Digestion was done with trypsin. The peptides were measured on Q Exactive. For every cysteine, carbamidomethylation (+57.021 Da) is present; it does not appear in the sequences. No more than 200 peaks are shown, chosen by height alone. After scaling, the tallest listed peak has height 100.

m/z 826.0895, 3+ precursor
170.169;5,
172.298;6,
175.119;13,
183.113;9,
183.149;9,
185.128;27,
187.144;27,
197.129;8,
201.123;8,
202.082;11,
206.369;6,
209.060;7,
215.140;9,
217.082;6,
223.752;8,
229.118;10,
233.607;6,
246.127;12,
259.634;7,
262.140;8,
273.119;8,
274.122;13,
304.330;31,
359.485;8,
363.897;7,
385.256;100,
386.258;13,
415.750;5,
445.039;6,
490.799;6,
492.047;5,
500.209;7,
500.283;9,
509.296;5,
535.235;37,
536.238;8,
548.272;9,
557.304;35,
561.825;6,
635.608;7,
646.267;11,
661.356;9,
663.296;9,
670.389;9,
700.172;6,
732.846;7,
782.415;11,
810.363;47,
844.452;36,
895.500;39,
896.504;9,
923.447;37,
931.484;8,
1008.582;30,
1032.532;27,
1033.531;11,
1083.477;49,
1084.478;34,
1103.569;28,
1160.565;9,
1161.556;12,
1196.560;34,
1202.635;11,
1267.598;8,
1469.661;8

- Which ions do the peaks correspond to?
  m/z 262.140: y2 +DK
m/z 535.235: y5 +GSE
m/z 663.296: y6 +Q
m/z 810.363: y7 +F
m/z 923.447: y8 +I
m/z 1083.477: y9 +C
m/z 1196.560: y10 +L
m/z 1267.598: y11 +A
m/z 782.415: b7
m/z 895.500: b8 +L
m/z 1008.582: b9 +I
m/z 646.267: y6-17
m/z 273.119: int NSA
m/z 536.238: y5+i
m/z 896.504: b8+i
m/z 1084.478: y9+i

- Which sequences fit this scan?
  * SPINRVDLINSALCIFQGSEDK, 0.98

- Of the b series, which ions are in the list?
  b7, b8 and b9.